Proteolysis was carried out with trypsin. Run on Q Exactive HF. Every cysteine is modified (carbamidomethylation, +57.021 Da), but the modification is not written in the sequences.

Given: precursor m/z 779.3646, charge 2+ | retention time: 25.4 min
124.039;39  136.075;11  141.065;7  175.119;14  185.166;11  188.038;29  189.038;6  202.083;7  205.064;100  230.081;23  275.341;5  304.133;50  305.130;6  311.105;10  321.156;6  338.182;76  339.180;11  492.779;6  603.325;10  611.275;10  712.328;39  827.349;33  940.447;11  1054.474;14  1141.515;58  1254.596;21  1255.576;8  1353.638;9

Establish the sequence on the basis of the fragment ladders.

The neutral mass calculated from the precursor m/z 779.3646 and charge 2+ is 1556.715 Da.

From a start of water plus a proton (19.018), the y ions read from the C-terminal end:
y1 175.119: +156.101 = R
y2 338.182: +163.063 = Y
y(n) 611.275: +273.093 = a gap consistent with S + W
y(n) 712.328: +101.053 = T
y(n) 827.349: +115.021 = D
y(n) 940.447: +113.098 = L/I
y(n) 1054.474: +114.027 = N
y(n) 1141.515: +87.041 = S
y(n) 1254.596: +113.081 = L/I
Last y ion to MH+: 303.13 = a gap consistent with M(+15.99) + R

b series, N-terminal residue first, counted from a proton (1.007):
b2 205.064: +204.057 = a gap consistent with G + M(+15.99)
b3 304.133: +99.069 = V

Combined: {204.057}VLSNLDT{273.093}YR. These steps give only the mass of each gap. L stands for leucine or isoleucine, which have the same mass.

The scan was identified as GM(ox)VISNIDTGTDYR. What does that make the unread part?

204.057: GM(ox), 204.057 by calculation
273.093: GTD, 273.096 by calculation
Total: 1556.714 Da calculated, 1556.715 Da from the precursor.

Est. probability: 99%
Annotated peaks: 136.08: immonium Y; 141.07: b(2)-64; 175.12: y(1); 202.08: int SN; 205.06: b(2); 304.13: b(3); 321.16: y(2)-17; 338.18: y(2); 611.28: y(5); 712.33: y(6); 827.35: y(7); 940.45: y(8); 1054.47: y(9); 1141.52: y(10); 1254.60: y(11)